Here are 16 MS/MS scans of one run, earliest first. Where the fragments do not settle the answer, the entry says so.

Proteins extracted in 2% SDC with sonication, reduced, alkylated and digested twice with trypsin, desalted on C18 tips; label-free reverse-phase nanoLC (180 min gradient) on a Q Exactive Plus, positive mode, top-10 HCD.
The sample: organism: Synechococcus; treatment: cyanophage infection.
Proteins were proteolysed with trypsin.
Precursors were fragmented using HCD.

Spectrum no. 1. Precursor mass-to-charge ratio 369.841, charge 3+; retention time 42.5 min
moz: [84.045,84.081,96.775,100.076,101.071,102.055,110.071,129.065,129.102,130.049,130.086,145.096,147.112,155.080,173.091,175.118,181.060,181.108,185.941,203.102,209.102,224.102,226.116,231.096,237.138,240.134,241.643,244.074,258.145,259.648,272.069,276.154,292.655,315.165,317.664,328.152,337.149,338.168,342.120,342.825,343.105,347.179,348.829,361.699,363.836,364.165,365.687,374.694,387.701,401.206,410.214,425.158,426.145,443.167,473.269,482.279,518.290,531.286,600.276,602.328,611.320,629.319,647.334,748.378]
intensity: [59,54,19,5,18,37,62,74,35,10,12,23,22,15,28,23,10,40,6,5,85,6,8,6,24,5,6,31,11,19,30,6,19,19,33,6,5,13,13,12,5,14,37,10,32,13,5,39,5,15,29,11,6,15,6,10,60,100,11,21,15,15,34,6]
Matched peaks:
y1 +K: 147.112
y2 +E: 276.154
y4 +GK[Carbamidomethyl]: 518.290
y4^2: 259.648
y5 +E: 647.334
y6 +T: 748.378
y6^2: 374.694
y7^2 +A: 410.214
y1-H2O: 129.102
y1-NH3: 130.086
y2-H2O: 258.145
y5-H2O: 629.319
y5-H2O^2: 315.165
y6-H2O^2: 365.687
y7-H2O^2: 401.206
b2-NH3: 272.069
b3-H2O: 342.120
b3-NH3: 343.105
b4-H2O: 443.167
a1: 101.071
prec-H2O^3: 363.836
prec-NH3^3: 364.165
imm E-H2O: 84.045
imm K-NH3: 84.081
imm E: 102.055
Proposed sequence: QC[Carbamidomethyl]ATEGK[Carbamidomethyl]EK (0.70)

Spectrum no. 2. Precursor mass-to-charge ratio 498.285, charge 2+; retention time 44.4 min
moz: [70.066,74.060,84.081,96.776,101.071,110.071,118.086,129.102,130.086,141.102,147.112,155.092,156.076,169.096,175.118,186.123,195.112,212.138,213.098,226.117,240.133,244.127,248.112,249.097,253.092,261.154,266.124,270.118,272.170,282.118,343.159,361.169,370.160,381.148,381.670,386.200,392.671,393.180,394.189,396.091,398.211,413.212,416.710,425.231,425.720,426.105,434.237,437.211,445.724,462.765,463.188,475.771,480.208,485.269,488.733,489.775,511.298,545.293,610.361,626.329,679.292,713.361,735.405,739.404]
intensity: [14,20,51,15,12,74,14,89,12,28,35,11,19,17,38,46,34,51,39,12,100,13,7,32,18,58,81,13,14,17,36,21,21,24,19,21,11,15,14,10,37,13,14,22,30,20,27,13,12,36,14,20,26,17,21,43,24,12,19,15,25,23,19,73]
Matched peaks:
y1 +K: 147.112
y2 +N: 261.154
y3 +H: 398.211
y4 +L: 511.298
y5 +V: 610.361
y6 +E: 739.404
y7^2 +K[Carbamidomethyl]: 462.765
b3 +AK[Carbamidomethyl]E: 386.200
b4 +V: 485.269
b6 +LH: 735.405
b7^2 +N: 425.231
y1-H2O: 129.102
y1-NH3: 130.086
y2-NH3: 244.127
b2-NH3: 240.133
b7-NH3^2: 416.710
prec-NH3^2: 489.775
imm K-NH3: 84.081
imm H: 110.071
Proposed sequence: AK[Carbamidomethyl]EVLHNK (0.50); or [Carbamidomethyl]-AKEVLHNK (0.10); or [Carbamidomethyl]-AKEVIHNK (0.10)

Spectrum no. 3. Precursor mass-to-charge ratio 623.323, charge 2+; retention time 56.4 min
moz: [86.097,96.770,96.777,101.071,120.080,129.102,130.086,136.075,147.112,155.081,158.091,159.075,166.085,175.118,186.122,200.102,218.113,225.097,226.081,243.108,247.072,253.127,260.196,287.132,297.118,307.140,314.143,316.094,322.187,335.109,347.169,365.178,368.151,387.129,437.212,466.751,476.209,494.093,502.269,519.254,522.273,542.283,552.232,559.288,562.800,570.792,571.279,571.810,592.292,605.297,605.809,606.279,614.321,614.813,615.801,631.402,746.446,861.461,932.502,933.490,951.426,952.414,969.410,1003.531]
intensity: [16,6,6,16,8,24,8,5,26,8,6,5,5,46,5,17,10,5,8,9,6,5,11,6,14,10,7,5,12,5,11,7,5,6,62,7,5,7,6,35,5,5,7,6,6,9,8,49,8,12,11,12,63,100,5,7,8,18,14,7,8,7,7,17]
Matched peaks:
y1 +K: 147.112
y2 +I: 260.196
y5 +K[Carbamidomethyl]SV: 631.402
y6 +D: 746.446
y7 +D: 861.461
y8 +A: 932.502
y8^2: 466.751
y9 +A: 1003.531
y9^2: 502.269
y10^2 +N: 559.288
b2 +QN: 243.108
b3 +A: 314.143
y1-H2O: 129.102
y1-NH3: 130.086
b2-H2O: 225.097
b2-NH3: 226.081
b3-NH3: 297.118
b4-NH3: 368.151
b9-NH3: 969.410
a1: 101.071
prec-H2O^2: 614.321
prec-NH3^2: 614.813
imm L/I: 86.097
Proposed sequence: QNAADDK[Carbamidomethyl]SVIK (0.70)

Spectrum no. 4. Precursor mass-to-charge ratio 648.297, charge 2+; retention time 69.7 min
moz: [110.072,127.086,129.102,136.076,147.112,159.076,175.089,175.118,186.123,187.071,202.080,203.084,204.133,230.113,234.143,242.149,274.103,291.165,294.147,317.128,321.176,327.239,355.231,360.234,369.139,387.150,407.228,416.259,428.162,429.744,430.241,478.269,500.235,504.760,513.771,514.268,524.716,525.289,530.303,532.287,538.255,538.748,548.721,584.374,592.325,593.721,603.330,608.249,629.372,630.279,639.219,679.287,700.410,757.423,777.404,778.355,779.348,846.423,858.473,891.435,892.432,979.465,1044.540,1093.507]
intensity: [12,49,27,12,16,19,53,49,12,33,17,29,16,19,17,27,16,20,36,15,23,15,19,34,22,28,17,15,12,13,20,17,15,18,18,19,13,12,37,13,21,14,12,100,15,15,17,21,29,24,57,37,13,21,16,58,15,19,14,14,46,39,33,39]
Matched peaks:
y1 +K: 147.112
y2 +S: 234.143
y5 +SDD[Carbamidomethyl]: 608.249
y6 +A: 679.287
y7 +V: 778.355
y8 +I: 891.435
y1-H2O: 129.102
b4-H2O: 387.150
b5-H2O: 500.235
Proposed sequence: DSTTIVASDD[Carbamidomethyl]SK (0.15); or DSTTIVASD[Carbamidomethyl]DSK (0.15); or DSTTIVASDDSK[Carbamidomethyl] (0.10)
Localization is not certain.

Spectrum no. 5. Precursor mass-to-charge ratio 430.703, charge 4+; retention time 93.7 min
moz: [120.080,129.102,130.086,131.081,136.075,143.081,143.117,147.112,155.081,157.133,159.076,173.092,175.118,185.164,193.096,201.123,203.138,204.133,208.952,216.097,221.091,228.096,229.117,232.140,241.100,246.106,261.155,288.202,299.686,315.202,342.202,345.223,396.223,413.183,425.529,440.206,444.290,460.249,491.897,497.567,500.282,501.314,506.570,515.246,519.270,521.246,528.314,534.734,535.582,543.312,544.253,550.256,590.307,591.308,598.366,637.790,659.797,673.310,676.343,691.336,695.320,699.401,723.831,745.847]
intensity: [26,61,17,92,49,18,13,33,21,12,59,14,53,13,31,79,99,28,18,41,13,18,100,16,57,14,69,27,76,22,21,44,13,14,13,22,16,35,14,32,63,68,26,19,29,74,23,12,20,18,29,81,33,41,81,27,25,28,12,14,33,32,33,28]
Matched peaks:
y1 +K: 147.112
y2 +G: 204.133
y3 +G: 261.155
y3^2: 131.081
y6 +PGL: 528.314
y11^2: 534.734
y13^3 +HI: 440.206
y14^2 +A: 695.320
y15^2 +T: 745.847
y15^3: 497.567
y16^3 +A: 521.246
y17^3 +S: 550.256
b2 +AS: 159.076
y1-H2O: 129.102
y1-NH3: 130.086
Proposed sequence: ASATAHIGETNTPGLGGK plus a calcium ion in place of two protons (+37.947 Da), site not determined (0.90)

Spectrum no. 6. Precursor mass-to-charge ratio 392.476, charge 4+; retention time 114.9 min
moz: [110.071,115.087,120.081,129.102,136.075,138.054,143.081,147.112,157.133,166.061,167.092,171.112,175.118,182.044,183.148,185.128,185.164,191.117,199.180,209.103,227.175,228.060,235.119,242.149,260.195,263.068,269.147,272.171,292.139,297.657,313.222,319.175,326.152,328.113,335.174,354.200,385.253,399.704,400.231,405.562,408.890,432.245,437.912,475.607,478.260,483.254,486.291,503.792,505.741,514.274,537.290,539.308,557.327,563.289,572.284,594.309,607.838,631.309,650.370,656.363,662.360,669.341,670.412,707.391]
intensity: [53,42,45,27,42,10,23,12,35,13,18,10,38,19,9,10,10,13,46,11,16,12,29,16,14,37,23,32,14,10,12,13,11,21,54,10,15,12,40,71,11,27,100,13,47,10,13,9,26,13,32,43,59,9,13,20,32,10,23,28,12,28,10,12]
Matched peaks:
y1 +R: 175.118
y2 +P: 272.171
y3 +Q: 400.231
y4 +H[Carbamidomethyl]: 594.309
y4^2: 297.657
y5 +L: 707.391
y5^2: 354.200
y8^2 +SIV: 503.792
y9^2 +A: 539.308
y10^2 +H: 607.838
y10^3: 405.562
y11^2 +P: 656.363
y11^3: 437.912
y12^3 +L: 475.607
b2 +AA: 143.081
a2: 115.087
imm H: 110.071
Proposed sequence: AALPHASIVLH[Carbamidomethyl]QPR (0.70)

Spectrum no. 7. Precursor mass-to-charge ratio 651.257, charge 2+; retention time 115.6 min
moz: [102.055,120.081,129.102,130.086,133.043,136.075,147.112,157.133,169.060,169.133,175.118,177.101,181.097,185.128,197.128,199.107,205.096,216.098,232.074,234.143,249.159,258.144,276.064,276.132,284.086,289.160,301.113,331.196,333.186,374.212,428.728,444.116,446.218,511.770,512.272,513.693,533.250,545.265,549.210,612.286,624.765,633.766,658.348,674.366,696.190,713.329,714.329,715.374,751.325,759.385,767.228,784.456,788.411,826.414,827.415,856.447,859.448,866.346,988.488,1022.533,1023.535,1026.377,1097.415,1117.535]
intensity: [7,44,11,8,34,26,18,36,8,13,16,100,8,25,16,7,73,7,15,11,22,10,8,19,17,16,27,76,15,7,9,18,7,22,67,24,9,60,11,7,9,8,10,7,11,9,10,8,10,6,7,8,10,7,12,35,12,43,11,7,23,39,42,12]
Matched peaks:
y1 +K: 147.112
y2 +S: 234.143
y3 +P: 331.196
y4 +D: 446.218
y5 +S: 533.250
y6 +W[Dioxidation]: 751.325
y7 +D: 866.346
y8 +C[Carbamidomethyl]: 1026.377
y8^2: 513.693
y9 +A: 1097.415
y9^2: 549.210
b2 +GF: 205.096
b3 +A: 276.132
y1-H2O: 129.102
y1-NH3: 130.086
a2: 177.101
int AC[Carbamidomethyl]: 232.074
int C[Carbamidomethyl]D: 276.064
imm F: 120.081
imm C(cam): 133.043
Proposed sequence: GFAC[Carbamidomethyl]DW[Dioxidation]SDPSK (0.90)

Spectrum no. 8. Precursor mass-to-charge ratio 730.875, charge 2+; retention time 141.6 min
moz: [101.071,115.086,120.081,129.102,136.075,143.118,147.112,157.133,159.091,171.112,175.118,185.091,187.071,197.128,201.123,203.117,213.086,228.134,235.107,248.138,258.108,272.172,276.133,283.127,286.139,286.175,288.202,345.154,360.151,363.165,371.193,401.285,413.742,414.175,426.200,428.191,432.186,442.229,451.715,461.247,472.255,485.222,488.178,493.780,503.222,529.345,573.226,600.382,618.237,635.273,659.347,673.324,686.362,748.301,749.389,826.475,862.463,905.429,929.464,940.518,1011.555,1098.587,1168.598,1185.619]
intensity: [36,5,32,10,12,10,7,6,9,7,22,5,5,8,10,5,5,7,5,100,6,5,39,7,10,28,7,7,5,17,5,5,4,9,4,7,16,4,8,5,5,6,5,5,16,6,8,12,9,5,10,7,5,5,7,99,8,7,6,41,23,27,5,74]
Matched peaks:
y1 +R: 175.118
y2 +I: 288.202
y3 +L: 401.285
y4 +Q: 529.345
y5 +A: 600.382
y7 +PE: 826.475
y7^2: 413.742
y8 +N: 940.518
y9 +A: 1011.555
y10 +S: 1098.587
y11 +S: 1185.619
b2 +[Carbamidomethyl]-AF: 276.133
b3 +S: 363.165
b6 +SAN: 635.273
y11-NH3: 1168.598
b3-H2O: 345.154
b4-H2O: 432.186
b5-H2O: 503.222
a1: 101.071
a2: 248.138
int FS: 235.107
int SSAN: 360.151
int PEAQ: 426.200
int EAQL: 442.229
imm F: 120.081
Proposed sequence: [Carbamidomethyl]-AFSSANPEAQLIR (0.60)

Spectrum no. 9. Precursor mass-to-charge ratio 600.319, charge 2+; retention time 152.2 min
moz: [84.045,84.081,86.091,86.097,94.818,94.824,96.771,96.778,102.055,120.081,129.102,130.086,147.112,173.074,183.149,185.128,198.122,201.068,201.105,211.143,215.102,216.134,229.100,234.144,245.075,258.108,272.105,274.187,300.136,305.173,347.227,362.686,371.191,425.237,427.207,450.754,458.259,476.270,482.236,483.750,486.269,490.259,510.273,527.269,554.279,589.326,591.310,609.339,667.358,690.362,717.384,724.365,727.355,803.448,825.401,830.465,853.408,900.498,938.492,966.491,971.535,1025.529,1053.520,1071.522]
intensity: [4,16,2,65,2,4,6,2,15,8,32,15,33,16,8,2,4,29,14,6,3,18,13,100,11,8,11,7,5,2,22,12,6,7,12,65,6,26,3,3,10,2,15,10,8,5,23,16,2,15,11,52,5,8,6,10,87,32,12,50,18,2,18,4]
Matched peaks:
y1 +K: 147.112
y2 +S: 234.144
y3 +I: 347.227
y4 +E: 476.270
y6 +VD: 690.362
y7 +I: 803.448
y8 +P: 900.498
y8^2: 450.754
b3 +MVS[Dehydrated]: 300.136
b5 +PI: 510.273
b6 +V: 609.339
b7 +D: 724.365
b8 +E: 853.408
b9 +I: 966.491
b10 +S: 1053.520
y1-H2O: 129.102
y1-NH3: 130.086
y2-H2O: 216.134
y4-H2O: 458.259
a9: 938.492
a10: 1025.529
int PI-CO: 183.149
int PI: 211.143
int VD: 215.102
int DE: 245.075
int PIVD: 425.237
int PIVDE: 554.279
int PIVDEI: 667.358
imm E-H2O: 84.045
imm K-NH3: 84.081
imm L/I: 86.097
imm E: 102.055
Proposed sequence: MVS[Dehydrated]PIVDEISK (0.85)

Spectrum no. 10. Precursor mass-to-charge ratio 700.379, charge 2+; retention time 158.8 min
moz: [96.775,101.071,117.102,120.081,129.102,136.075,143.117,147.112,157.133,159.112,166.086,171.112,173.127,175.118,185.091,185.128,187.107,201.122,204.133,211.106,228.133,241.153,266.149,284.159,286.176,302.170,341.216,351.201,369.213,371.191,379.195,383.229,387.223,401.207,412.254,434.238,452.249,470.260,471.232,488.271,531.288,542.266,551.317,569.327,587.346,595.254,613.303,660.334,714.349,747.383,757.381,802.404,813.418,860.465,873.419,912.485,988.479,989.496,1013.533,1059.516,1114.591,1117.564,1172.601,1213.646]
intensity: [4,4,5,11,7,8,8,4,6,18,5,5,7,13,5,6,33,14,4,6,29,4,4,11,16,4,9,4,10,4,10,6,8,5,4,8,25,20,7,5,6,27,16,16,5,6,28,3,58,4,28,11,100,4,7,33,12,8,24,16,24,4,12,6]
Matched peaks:
y1 +R: 175.118
y5: 471.232
y6 +A: 542.266
y7 +A: 613.303
y8 +T: 714.349
y9 +V: 813.418
y10 +V: 912.485
y11 +T: 1013.533
y12 +T: 1114.591
y13 +V: 1213.646
b2 +SV: 187.107
b3 +V: 286.176
b4 +T: 387.223
b5 +T: 488.271
b4-H2O: 369.213
b5-H2O: 470.260
b6-H2O: 569.327
a2: 159.112
int VT-CO: 173.127
int VT: 201.122
int VTT-H2O: 284.159
int VTT: 302.170
Proposed sequence: SVVTTVVTAAD[Dehydrated]AAGR (0.85)

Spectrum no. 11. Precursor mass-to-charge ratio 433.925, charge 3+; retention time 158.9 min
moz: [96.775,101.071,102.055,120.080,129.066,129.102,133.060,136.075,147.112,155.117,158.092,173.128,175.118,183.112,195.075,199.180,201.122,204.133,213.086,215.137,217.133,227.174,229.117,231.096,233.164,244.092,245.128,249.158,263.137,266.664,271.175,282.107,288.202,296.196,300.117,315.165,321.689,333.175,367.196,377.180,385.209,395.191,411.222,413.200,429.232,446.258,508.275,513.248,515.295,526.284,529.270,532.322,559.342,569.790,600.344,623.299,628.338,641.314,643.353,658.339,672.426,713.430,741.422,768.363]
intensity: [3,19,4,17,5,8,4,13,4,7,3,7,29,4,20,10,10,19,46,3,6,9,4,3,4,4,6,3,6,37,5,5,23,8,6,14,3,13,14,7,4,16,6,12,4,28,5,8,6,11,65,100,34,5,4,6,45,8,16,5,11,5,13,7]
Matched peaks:
y1 +K: 147.112
y2 +G: 204.133
y3 +E: 333.175
y4 +I: 446.258
y5 +I: 559.342
y1-H2O: 129.102
y3-H2O: 315.165
y4-NH3: 429.232
imm E: 102.055
Proposed sequence: PLKSLSDIIEGK (0.25); or LKQLNSGLLE[Carbamidomethyl]K (0.25); or LKQLNSGLLEK[Carbamidomethyl] (0.15)

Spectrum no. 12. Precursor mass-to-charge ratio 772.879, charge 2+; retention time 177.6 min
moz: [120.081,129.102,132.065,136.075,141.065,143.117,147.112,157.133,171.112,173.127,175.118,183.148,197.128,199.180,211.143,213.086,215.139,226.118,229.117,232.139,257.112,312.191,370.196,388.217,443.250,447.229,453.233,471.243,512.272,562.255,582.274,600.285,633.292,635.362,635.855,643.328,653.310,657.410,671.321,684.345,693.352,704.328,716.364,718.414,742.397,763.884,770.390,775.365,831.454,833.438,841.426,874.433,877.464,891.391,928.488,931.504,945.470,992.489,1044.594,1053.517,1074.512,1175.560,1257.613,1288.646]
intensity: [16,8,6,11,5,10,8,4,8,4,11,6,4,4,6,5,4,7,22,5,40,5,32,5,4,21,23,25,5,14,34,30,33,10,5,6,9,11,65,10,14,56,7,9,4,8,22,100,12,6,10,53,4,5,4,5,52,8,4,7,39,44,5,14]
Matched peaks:
y1 +K: 147.112
y6: 718.414
y7 +D: 833.438
y9 +GY: 1053.517
y11 +GF: 1257.613
y1-H2O: 129.102
b2-H2O: 141.065
imm F: 120.081
imm Y: 136.075
Proposed sequence: GTQGFGYDPVFEVK as its M+1 isotope (0.70)

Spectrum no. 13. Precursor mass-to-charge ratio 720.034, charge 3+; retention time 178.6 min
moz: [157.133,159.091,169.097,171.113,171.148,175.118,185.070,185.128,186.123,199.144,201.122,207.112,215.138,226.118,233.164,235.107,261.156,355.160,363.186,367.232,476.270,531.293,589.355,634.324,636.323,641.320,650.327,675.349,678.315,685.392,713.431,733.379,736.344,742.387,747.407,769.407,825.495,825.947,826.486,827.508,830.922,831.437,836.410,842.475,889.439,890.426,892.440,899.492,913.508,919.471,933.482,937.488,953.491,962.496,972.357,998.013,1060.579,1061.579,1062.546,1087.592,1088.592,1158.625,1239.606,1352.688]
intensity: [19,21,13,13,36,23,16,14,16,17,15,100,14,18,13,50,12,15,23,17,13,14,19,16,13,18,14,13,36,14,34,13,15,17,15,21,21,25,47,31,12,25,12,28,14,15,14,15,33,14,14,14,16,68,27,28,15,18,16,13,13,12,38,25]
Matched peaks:
y3 +SEK: 363.186
y4 +L: 476.270
y5 +L: 589.355
y11: 1239.606
y12 +L: 1352.688
y13^2 +K[Carbamidomethyl]: 769.407
y14^2 +I: 825.947
y17^2 +GTD: 962.496
y18^2 +A: 998.013
b2 +YA: 235.107
y17-H2O^2: 953.491
a2: 207.112
Proposed sequence: YAGTDIK[Carbamidomethyl]LGSDEYVLLSEK (0.75)

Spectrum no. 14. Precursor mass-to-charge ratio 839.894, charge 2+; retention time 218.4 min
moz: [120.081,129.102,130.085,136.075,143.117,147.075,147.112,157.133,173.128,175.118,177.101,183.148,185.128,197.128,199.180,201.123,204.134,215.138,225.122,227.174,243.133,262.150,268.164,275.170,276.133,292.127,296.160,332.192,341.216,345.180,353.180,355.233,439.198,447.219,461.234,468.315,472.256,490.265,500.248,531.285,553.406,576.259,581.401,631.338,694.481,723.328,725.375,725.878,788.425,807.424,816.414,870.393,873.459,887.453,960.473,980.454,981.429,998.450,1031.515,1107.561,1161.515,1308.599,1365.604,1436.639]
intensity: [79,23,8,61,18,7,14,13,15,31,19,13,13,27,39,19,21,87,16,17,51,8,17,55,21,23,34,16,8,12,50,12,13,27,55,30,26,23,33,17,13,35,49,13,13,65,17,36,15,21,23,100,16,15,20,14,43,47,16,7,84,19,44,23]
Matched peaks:
y1 +K: 147.112
y4 +GE[Carbamidomethyl]A: 461.234
y5 +D: 576.259
y6 +F: 723.328
y7 +F: 870.393
y8 +Q: 998.450
y9 +Y: 1161.515
y11 +GF: 1365.604
y12 +A: 1436.639
b2 +EL: 243.133
y1-H2O: 129.102
y1-NH3: 130.085
y2-NH3: 201.123
y8-NH3: 981.429
b2-H2O: 225.122
b3-H2O: 296.160
b4-H2O: 353.180
b5-H2O: 500.248
a2: 215.138
int LA-CO: 157.133
int LA: 185.128
int QF: 276.133
int YQ: 292.127
int FYQ: 439.198
imm F: 120.081
imm Y: 136.075
Proposed sequence: ELAGFYQFFDGE[Carbamidomethyl]AK (0.50)

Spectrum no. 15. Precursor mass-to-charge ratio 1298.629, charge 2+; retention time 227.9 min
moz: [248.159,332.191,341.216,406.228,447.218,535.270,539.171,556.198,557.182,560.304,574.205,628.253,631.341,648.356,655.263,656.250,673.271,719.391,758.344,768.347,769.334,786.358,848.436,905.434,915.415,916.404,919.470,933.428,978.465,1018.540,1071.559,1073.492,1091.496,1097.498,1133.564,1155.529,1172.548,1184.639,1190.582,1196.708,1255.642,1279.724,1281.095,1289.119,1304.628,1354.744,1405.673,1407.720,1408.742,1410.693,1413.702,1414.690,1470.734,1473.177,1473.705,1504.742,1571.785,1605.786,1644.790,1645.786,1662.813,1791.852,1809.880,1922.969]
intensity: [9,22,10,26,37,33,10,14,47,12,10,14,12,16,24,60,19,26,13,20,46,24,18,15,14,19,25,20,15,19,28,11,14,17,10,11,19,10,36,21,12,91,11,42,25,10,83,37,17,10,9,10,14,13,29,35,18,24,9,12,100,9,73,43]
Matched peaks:
y2 +TK: 248.159
y4 +SA: 406.228
y5 +E: 535.270
y6 +I: 648.356
y7 +A: 719.391
y8 +E: 848.436
y9 +A: 919.470
y10 +V: 1018.540
y11 +D: 1133.564
y13 +NG: 1304.628
y15 +VT: 1504.742
y16 +T: 1605.786
y17 +G: 1662.813
y18 +F: 1809.880
y18^2: 905.434
y19 +L: 1922.969
b6: 574.205
b7 +V: 673.271
b8 +L: 786.358
b9 +F: 933.428
b11 +GT: 1091.496
y17-H2O: 1644.790
y17-NH3: 1645.786
y18-H2O: 1791.852
b6-H2O: 556.198
b6-NH3: 557.182
b7-H2O: 655.263
b7-NH3: 656.250
b8-H2O: 768.347
b8-NH3: 769.334
b9-H2O: 915.415
b9-NH3: 916.404
b11-H2O: 1073.492
b12-H2O: 1172.548
prec-H2O^2: 1289.119
Proposed sequence: QTGGDDVLFGTVTNGDVAEAIESATK as its M+1 isotope (0.99)

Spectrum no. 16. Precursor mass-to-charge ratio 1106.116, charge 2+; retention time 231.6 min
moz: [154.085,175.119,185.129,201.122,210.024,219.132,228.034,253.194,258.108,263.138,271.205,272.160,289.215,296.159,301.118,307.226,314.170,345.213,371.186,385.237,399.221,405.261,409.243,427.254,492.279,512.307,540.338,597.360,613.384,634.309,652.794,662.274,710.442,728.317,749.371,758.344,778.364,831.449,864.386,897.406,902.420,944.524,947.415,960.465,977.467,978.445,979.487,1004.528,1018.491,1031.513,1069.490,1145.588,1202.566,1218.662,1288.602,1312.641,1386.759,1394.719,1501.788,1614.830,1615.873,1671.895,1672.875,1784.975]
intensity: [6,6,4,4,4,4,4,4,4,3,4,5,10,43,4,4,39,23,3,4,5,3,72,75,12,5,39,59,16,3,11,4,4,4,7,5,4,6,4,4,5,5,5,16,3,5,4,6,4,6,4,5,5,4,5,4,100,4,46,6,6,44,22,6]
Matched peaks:
y3 +PTK: 345.213
y4 +F: 492.279
y9: 1004.528
y11 +IT: 1218.662
y13 +PA: 1386.759
y14 +D: 1501.788
y16 +GL: 1671.895
y17 +L: 1784.975
b3 +[Formyl]-LAT: 314.170
b4 +L: 427.254
b5 +L: 540.338
b6 +G: 597.360
b7 +L: 710.442
b3-H2O: 296.159
b4-H2O: 409.243
a2: 185.129
int QE: 258.108
int LGLD: 399.221
Proposed sequence: [Formyl]-LATLLGLDPAITAALQEFPTK (0.85)